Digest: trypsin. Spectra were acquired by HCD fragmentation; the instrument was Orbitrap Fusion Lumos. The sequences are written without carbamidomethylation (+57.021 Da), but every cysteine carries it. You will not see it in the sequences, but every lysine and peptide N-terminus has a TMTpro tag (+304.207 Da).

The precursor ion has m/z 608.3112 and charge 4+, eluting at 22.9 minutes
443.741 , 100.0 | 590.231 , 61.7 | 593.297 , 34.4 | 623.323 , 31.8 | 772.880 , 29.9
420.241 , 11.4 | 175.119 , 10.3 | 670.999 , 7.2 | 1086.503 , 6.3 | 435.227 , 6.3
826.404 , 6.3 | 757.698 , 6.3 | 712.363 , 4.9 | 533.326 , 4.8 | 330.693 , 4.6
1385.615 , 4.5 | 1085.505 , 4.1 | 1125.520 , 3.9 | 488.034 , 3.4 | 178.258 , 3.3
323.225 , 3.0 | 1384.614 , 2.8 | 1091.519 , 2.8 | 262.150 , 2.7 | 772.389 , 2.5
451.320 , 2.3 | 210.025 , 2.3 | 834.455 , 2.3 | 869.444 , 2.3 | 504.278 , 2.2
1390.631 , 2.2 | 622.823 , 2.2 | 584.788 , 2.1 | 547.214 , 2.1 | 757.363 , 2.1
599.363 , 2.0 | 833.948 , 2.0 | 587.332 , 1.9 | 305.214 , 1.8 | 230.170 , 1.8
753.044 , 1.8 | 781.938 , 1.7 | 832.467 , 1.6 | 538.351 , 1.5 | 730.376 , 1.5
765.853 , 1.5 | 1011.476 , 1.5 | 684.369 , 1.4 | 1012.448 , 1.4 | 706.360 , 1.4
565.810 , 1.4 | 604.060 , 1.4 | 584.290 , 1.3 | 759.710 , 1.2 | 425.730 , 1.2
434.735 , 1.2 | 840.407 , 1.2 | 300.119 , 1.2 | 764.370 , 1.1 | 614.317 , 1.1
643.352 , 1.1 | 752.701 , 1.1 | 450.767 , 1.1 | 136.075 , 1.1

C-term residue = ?
It is arginine (R).

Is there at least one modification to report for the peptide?
No modifications to list.

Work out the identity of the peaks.
- 175.119: y1 +R
- 504.278: y4 +TVE
- 330.693: y5++ +R
- 443.741: y7++ +PE
- 593.297: y10++ +PSD
- 765.853: y13++ +TED
- 670.999: y17+++
- 420.241: b1 +D
- 533.326: b2 +L
- 450.767: b5++ +PNR
- 565.810: b7++ +TE
- 623.323: b8++ +D
- 772.880: b11++ +PSD
- 752.701: b17+++
- 643.352: y5-NH3
- 772.389: y6-NH3
- 869.444: y7-NH3
- 434.735: y7-H2O++
- 435.227: y7-NH3++
- 584.290: y10-H2O++
- 584.788: y10-NH3++
- 614.317: b8-H2O++
- 706.360: b10-H2O++
- 764.370: b11-NH3++
- 300.119: internal DPS
- 712.363: internal PERTVE
- 305.214: tag ion

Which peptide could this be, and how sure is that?
  DLPNRTEDPSDPERTVER 0.99

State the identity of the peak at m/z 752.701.
The peak at m/z 752.701 comes from b17+++, that is, the first 17 residues (DLPNRTEDPSDPERTVE), charge 3+.